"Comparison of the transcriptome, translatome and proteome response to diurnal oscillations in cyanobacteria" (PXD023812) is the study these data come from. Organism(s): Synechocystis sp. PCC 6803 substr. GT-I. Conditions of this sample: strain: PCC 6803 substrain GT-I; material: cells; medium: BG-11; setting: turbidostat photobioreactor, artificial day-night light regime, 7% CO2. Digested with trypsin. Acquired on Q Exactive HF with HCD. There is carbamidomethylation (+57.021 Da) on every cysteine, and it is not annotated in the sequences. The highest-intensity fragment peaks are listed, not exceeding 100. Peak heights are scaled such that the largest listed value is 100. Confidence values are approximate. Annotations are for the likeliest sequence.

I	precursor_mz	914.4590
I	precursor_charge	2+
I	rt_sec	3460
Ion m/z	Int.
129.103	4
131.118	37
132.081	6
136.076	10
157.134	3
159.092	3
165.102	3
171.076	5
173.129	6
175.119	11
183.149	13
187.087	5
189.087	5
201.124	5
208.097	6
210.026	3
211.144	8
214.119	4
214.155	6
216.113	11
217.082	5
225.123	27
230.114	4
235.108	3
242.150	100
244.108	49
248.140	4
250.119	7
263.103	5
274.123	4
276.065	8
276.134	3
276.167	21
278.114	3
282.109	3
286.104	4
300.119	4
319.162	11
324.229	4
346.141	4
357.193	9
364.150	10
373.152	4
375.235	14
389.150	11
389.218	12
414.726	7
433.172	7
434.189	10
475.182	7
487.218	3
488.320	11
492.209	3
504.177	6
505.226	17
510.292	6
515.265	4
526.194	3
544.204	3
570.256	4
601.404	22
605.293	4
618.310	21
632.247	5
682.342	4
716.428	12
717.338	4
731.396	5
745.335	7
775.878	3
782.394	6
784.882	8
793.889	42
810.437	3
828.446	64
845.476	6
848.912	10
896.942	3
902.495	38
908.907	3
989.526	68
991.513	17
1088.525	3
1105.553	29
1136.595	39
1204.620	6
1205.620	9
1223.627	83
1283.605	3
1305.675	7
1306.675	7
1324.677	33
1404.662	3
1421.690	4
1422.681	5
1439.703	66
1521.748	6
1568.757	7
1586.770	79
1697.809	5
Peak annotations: y1 +R at 175.12, y2 +T at 276.17, y3 +V at 375.24, y4 +L at 488.32, y5 +L at 601.40, y6 +D at 716.43, y7 +E at 845.48, y8 +G at 902.50, y9 +S at 989.53, y10 +F at 1136.60, y11 +S at 1223.63, y12 +T at 1324.68, y13 +N(deam) at 1439.70, y14 +F at 1586.77, y14(2+) at 793.89, b2 +LQ at 242.15, b3 +F at 389.22, b5 +N(deam)T at 605.29, y7-17 at 828.45, y11-18 at 1205.62, y12-18 at 1306.68, y13-18 at 1421.69, y13-17 at 1422.68, y14-18 at 1568.76, y14-18(2+) at 784.88, y15-17 at 1697.81, y15-18(2+) at 848.91, b2-17 at 225.12, b4-17 at 487.22, a2 at 214.16, TS-18 internal at 171.08, VT-28 internal at 173.13, TS internal at 189.09, VT internal at 201.12, N(deam)T internal at 217.08, SF internal at 235.11, QF-28 internal at 248.14, FN(deam) internal at 263.10, QF internal at 276.13, FN(deam)T-18 internal at 346.14, FN(deam)T internal at 364.15, QFN(deam)T internal at 492.21
Leading candidate: LQFN(deam)TSFSGEDLLVTR
ID confidence: confident, 99%
Calculated monoisotopic mass: 1826.9050 Da
Matched intensity: 66%
Backbone bonds with an ion: 14 of 15
Protein: Slr1841 protein (slr1841, P73409)
Position in protein: 207-222
Precursor neutral mass: 1826.903 Da
Order not fixed by the main ion series: L1-Q2